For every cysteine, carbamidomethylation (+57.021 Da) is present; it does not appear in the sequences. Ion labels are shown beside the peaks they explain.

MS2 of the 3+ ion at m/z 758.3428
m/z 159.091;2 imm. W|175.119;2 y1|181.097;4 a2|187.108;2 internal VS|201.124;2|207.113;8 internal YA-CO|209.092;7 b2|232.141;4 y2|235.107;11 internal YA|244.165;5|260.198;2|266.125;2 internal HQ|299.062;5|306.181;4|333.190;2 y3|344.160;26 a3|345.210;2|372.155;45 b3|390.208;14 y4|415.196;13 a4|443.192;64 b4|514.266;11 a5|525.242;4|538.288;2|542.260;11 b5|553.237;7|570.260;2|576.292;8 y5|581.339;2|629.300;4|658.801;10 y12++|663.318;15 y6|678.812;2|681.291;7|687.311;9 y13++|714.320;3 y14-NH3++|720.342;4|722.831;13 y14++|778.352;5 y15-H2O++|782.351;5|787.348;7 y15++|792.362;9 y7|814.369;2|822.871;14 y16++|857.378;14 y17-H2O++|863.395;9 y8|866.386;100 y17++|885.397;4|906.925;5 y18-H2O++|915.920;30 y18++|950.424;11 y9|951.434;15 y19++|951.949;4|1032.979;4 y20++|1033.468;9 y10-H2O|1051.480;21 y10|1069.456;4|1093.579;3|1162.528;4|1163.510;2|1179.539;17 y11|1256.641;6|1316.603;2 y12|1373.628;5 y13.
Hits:
1. [Gln->pyro-Glu]-QPYAVSAEAGHQTSAESWGTGR [very strong]
PTMs: cyclisation to pyroglutamate on the N-terminus | Precursor mass error: -3.5 ppm | Matched intensity: 87% | Cleavages seen: 20 of 21 | Order not shown by the fragments: Q1-P2

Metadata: The sample: material: salivary glands (mature females); extract: soluble protein, trypsin digest. The digest was prepared with trypsin. Instrument = Q Exactive Plus.